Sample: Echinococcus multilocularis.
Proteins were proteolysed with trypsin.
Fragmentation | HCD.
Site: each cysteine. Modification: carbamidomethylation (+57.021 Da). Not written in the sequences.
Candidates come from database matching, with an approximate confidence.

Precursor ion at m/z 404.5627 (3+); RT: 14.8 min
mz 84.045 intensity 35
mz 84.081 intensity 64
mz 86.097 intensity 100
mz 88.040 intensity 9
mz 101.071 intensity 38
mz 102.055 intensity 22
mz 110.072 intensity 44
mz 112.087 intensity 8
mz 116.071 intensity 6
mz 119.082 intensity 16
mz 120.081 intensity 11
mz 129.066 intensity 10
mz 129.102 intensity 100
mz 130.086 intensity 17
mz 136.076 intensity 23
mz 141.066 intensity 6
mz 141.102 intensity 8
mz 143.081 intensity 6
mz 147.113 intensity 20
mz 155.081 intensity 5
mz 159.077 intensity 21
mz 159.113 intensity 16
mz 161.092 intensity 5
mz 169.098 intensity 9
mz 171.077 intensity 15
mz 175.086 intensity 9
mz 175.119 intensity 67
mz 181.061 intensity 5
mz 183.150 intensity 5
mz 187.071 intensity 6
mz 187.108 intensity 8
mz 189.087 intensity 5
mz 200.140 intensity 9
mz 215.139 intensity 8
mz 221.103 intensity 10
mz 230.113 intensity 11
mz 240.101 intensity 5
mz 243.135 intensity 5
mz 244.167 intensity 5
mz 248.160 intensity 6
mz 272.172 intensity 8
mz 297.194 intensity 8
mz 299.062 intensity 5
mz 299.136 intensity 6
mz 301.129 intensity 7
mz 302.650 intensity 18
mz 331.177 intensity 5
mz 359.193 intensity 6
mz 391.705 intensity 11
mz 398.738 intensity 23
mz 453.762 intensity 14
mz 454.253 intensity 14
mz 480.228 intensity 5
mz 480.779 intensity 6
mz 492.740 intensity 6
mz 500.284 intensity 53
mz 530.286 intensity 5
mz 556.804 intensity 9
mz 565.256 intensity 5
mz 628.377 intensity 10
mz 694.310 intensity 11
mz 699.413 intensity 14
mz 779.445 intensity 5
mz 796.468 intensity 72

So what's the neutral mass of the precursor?
With 1.00728 as the proton mass, (m/z − 1.00728) × 3 = 1210.666 Da.

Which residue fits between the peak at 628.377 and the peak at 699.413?
The separation is 71.036, consistent with alanine (A) at residue mass 71.037.

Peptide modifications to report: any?
No modification to report.

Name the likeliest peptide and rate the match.
VSTQPAKPIDR
Reliability: 99%
Lower-ranked matches: -

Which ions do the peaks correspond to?
- imm. L/I, 86.097
- y7, 796.468
- y1, 175.119
- imm. K-NH3, 84.081
- y4, 500.284
- imm. Q, 101.071
- imm. Q-NH3, 84.045
- y7++, 398.738
- a2, 159.113
- y6, 699.413
- y8-H2O++, 453.762
- y8-NH3++, 454.253
- y5, 628.377
- y10++, 556.804
- imm. D, 88.040
- b2-H2O, 169.098
- b2, 187.108
- imm. R-NH3, 112.087
- internal PAK, 297.194
- y7-NH3, 779.445

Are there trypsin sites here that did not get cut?
It has none.

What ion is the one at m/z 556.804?
The peak at m/z 556.804 is assigned to y10++, which represents the last 10 residues (STQPAKPIDR), charge 2+.

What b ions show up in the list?
b2.

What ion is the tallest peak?
The ion imm. L/I accounts for m/z 86.097: the immonium ion of leucine or isoleucine.